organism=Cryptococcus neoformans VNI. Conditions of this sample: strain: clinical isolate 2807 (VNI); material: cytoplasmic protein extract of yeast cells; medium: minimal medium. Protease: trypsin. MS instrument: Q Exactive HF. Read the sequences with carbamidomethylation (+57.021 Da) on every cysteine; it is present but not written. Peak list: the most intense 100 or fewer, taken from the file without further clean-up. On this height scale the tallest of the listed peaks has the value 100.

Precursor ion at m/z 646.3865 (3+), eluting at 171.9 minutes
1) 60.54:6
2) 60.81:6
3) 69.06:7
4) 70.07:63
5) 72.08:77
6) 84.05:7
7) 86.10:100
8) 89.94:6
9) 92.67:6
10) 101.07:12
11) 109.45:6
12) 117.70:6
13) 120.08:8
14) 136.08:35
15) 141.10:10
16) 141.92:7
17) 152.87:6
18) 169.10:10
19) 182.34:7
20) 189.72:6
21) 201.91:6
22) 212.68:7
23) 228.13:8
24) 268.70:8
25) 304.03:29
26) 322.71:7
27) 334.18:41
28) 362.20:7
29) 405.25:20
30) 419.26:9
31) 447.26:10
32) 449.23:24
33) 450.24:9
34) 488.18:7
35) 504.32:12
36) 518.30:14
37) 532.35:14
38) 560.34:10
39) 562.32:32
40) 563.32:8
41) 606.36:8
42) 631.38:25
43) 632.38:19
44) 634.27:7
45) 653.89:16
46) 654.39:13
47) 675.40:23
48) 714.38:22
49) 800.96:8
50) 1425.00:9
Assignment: LGYLLAPPPLVQILSNTK
Match confidence: 0.90
Close rivals: none in contention
PTMs: none
Monoisotopic mass: 1936.1397 Da
Mass error: -1.1 ppm
Intensity explained: 75%
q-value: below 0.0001
Species: Cryptococcus neoformans
Precursor neutral mass: 1936.138 Da
Stretches of unproven order: L1-Y3, P7-Q12, N16-K18
Annotation:
362.20: y3
449.23: y4
562.32: y5
675.40: y6
653.89: y12²⁺
334.18: b3
447.26: b4
560.34: b5
631.38: b6
419.26: a4
532.35: a5
141.10: internal AP-CO
169.10: internal AP
228.13: internal VQ
405.25: internal PPPL
504.32: internal PPPLV
632.38: internal PPPLVQ
70.07: immonium P
72.08: immonium V
84.05: immonium Q-NH3
86.10: immonium L/I
101.07: immonium Q
136.08: immonium Y
450.24: y4 isotope
563.32: y5 isotope
654.39: y12²⁺ isotope